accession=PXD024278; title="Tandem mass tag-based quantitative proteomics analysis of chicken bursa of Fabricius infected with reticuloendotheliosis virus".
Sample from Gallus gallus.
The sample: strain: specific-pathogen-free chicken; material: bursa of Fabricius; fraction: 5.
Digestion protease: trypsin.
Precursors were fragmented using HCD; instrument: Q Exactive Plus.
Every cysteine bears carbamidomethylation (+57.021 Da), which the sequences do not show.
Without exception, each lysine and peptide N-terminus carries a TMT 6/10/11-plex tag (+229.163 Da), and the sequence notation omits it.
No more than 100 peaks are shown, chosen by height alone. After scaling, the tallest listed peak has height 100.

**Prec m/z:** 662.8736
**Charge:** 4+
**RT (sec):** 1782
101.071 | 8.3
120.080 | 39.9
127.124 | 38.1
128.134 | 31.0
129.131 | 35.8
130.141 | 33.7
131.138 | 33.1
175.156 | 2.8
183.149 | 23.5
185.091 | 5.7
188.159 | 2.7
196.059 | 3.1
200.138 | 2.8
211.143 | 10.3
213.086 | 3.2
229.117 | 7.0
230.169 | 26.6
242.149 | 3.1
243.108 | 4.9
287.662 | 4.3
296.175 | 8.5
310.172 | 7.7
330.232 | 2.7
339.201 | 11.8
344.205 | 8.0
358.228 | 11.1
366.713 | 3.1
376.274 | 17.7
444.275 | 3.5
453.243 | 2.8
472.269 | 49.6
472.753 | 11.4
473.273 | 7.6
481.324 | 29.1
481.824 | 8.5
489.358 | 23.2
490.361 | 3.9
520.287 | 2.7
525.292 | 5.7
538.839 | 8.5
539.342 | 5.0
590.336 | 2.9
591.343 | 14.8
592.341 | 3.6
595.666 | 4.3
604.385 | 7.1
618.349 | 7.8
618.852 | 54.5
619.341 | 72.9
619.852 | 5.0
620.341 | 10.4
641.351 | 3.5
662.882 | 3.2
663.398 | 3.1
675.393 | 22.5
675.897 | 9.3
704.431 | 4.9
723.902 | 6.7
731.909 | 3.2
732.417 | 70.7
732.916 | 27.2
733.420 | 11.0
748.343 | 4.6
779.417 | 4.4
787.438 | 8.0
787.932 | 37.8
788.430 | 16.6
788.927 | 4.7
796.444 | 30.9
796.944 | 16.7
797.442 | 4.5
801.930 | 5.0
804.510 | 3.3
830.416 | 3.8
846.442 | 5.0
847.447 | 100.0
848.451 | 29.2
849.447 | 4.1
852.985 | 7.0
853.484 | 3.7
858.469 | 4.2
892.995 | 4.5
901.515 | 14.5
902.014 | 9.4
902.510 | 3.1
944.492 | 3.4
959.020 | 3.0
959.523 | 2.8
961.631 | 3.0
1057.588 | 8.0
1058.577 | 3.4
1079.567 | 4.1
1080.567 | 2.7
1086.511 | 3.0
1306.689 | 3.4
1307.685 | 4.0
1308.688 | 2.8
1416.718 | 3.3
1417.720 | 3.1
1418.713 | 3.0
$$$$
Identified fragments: y1 +K (376.274); y2 +L (489.358); y3 +D (604.385); y4 +K (961.631); y4^2 (481.324); y5^2 +D (538.839); y6^2 +C (618.852); y7^2 +L (675.393); y9^2 +QN (796.444); y10^2 +L (852.985); y11^2 +P (901.515); y12^2 +D (959.020); b1 +Q (358.228); b2 +N (472.269); b3 +F (619.341); b4 +I (732.417); b5 +D (847.447); b6 +P (944.492); b7 +L (1057.588); y8-NH3^2 (723.902); y9-H2O^2 (787.438); y9-NH3^2 (787.932); y11-NH3^2 (892.995); b5-NH3 (830.416); a1 (330.232); a2 (444.275); a3 (591.343); a4 (704.431); internal-PL-CO (183.149); internal-DP-CO (185.091); internal-PL (211.143); internal-DP (213.086); internal-ID (229.117); internal-LQ (242.149); internal-QN (243.108); internal-PLQ (339.201); internal-PLQN (453.243); internal-CDKD (748.343); imm(Q) (101.071); imm(F) (120.080); intact tag (230.169); reporter (127.124); reporter (128.134); reporter (129.131); reporter (130.141); reporter (131.138); b2 13C (473.273); y4^2 13C (481.824); y2 13C (490.361); y5^2 13C (539.342); a3 13C (592.341); b3 13C (620.341); y7^2 13C (675.897); b4 13C (733.420); y9-NH3^2 13C (788.430); y9-NH3^2 13C2 (788.927); y9^2 13C (796.944); y9^2 13C2 (797.442); b5 13C (848.451); b5 13C2 (849.447); y10^2 13C (853.484); y11^2 13C (902.014); y11^2 13C2 (902.510); y12^2 13C (959.523)
Proposed sequence: QNFIDPLQNLCDKDLK
ID confidence: high
Calculated mass: 2647.4612 Da
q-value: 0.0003
Neutral mass: 2647.465 Da